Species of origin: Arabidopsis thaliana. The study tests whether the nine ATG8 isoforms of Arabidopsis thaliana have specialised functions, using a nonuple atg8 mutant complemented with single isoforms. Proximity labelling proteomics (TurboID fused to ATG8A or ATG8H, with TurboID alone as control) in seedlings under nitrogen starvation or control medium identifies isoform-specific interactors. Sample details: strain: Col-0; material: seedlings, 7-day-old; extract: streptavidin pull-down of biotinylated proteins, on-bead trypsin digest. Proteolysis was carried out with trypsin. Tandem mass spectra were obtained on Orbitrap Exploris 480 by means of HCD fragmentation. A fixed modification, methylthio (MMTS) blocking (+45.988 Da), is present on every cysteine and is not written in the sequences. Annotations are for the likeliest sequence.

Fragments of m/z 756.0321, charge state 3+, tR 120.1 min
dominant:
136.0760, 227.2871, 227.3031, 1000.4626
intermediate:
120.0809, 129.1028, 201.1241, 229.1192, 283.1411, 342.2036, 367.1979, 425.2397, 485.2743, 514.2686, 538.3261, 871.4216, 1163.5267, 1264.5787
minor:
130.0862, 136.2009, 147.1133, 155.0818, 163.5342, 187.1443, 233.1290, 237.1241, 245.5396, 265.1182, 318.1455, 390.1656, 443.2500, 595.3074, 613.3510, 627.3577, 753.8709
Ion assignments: 147.1133 -> y_1, 367.1979 -> y_3, 514.2686 -> y_4, 627.3577 -> y_5, 871.4216 -> y_7, 1000.4626 -> y_8, 1163.5267 -> y_9, 1264.5787 -> y_10, 229.1192 -> b_2, 342.2036 -> b_3, 443.2500 -> b_4, 613.3510 -> b_6, 129.1028 -> y_1-H2O, 130.0862 -> y_1-NH3, 425.2397 -> b_4-H2O, 538.3261 -> b_5-H2O, 201.1241 -> a_2, 155.0818 -> GP internal, 237.1241 -> TY-CO internal, 265.1182 -> TY internal, 318.1455 -> GPY internal, 390.1656 -> PYE internal, 120.0809 -> F immonium, 136.0760 -> Y immonium
Candidates, best first:
  LDITIGPYETYEDEIFGYK: 99%
PTMs: none; Calculated monoisotopic mass: 2265.0729 Da; Error: +0.7 ppm; Cleavages seen: 12 of 18; Observed mass: 2265.074 Da